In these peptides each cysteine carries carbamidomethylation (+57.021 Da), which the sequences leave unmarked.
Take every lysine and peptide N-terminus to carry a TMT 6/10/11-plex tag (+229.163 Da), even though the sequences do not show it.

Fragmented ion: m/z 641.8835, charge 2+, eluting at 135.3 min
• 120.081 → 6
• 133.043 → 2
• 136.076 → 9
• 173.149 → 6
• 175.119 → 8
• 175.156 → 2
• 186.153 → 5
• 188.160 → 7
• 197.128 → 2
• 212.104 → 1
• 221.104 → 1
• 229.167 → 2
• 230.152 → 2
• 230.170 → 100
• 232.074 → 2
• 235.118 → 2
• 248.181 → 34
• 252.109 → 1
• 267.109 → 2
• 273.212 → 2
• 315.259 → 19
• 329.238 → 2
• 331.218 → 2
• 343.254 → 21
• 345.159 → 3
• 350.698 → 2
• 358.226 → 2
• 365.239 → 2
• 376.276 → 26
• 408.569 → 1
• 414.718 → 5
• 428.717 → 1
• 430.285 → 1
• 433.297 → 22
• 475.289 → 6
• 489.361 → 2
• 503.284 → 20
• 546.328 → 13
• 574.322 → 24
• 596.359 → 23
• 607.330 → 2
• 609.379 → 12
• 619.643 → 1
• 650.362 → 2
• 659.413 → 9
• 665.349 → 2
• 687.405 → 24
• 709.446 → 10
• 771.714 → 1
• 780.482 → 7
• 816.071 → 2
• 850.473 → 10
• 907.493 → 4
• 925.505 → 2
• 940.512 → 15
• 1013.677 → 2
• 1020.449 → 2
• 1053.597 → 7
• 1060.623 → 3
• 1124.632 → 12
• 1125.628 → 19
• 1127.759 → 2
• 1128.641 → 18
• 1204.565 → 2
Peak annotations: y1 = 376.276 | y2 = 433.297 | y3 = 596.359 | y4 = 709.446 | y5 = 780.482 | y6 = 940.512 | b1 = 343.254 | b2 = 503.284 | b3 = 574.322 | b4 = 687.405 | b5 = 850.473 | b6 = 907.493 | a1 = 315.259 | a2 = 475.289 | a3 = 546.328 | a4 = 659.413 | CA internal = 232.074 | CAL internal = 345.159 | immonium C(cam) = 133.043 | immonium Y = 136.076 | cleaved tag = 230.170
ID: LCALYGK, 99%
Modified residues: only the fixed ones; Formula: C53[13C]8H101N11[15N]2O14S; Mass error: +0.3 ppm; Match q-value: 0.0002; From protein: Oxysterol-binding protein-related protein 1 (OSBPL1A, Q9BXW6); Position in protein: 768-774; Organism: Homo sapiens; Neutral mass: 1281.752 Da

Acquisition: Source organism: Homo sapiens. Recorded for this sample: material: lung tissue; clinical group: never-smoker lung adenocarcinoma without EGFR or ALK alteration; extract: tryptic peptides, high-pH reversed-phase fraction, global proteome; fraction: 3. Enzyme: trypsin. Fragmentation: HCD; instrument: Q Exactive.